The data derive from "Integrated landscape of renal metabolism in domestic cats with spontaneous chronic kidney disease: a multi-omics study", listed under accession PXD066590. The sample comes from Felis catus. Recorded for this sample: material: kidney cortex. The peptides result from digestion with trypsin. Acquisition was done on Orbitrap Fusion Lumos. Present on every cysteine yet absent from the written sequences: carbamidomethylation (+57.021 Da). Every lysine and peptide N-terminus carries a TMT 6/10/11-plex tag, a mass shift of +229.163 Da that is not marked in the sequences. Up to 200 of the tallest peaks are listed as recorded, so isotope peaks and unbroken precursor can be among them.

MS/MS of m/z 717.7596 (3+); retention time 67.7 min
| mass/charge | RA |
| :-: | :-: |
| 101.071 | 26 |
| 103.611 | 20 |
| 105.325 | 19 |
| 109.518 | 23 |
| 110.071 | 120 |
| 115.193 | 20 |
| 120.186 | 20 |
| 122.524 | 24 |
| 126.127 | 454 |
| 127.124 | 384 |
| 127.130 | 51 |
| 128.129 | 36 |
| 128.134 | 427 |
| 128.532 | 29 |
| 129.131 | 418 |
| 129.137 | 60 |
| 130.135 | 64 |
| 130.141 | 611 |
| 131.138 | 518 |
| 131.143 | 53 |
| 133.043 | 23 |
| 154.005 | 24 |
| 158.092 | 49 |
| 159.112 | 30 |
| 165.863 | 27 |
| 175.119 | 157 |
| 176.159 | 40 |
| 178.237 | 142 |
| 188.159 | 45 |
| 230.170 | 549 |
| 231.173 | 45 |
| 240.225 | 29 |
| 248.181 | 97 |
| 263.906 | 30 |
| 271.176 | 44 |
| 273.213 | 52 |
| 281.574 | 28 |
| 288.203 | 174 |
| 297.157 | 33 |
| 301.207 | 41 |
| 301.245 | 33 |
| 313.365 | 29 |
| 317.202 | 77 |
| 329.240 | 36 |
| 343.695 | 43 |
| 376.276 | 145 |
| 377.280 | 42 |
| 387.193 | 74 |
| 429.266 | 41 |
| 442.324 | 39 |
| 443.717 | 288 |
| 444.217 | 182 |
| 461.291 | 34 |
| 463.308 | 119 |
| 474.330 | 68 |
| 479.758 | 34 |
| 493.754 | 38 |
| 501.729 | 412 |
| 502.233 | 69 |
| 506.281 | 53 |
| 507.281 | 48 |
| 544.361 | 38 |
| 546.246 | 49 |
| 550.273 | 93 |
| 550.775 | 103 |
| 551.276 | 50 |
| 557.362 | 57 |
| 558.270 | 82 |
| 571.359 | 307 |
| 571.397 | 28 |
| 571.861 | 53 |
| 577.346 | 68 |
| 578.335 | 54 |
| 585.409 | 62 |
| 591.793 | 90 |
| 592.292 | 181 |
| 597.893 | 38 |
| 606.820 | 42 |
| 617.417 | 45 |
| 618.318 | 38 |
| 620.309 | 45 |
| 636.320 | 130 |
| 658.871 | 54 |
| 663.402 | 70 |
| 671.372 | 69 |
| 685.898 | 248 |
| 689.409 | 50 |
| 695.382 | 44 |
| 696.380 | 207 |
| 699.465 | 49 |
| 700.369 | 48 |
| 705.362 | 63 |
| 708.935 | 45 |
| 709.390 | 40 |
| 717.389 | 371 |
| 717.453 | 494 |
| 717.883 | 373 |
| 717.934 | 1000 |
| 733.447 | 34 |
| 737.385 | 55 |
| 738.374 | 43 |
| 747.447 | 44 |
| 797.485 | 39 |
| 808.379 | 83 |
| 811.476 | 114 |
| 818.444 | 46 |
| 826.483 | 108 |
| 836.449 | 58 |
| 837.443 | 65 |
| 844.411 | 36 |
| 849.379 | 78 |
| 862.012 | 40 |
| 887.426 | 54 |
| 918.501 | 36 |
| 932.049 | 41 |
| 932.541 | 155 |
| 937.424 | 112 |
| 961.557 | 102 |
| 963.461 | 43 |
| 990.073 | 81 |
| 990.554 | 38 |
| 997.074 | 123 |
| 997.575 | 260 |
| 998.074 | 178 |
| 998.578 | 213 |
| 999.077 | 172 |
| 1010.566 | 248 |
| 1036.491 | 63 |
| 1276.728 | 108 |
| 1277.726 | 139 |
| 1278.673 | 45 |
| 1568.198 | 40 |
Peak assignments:
175.119: y1
288.203: y2
826.483: y7
1010.566: y9
862.012: y15²⁺
301.207: b1
429.266: b2
671.372: b6
571.359: b8²⁺
663.402: b10²⁺
747.447: b12²⁺
811.476: b13²⁺
932.541: b15²⁺
158.092: y1-NH3
271.176: y2-NH3
273.213: a1
297.157: int. PAQ
101.071: imm. Q
230.170: tag ion
126.127: reporter
127.124: reporter
127.130: reporter
128.129: reporter
128.134: reporter
129.131: reporter
129.137: reporter
130.135: reporter
130.141: reporter
131.138: reporter
131.143: reporter
231.173: tag ion+i
571.861: b8²⁺+i
Candidate peptides:
* AQAGGGLKPSPAQLELR 99%
Molecular formula: C89[13C]8H165N25[15N]2O27
Monoisotopic mass: 2150.2577 Da
Mass error: -0.4 ppm
Bonds covered: 9 of 16
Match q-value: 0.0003
Protein's organism: Felis catus
Neutral mass: 2150.257 Da
Order not fixed by the main ion series: A3-G6, L7-K8, P9-S10, P11-A12, L14-E15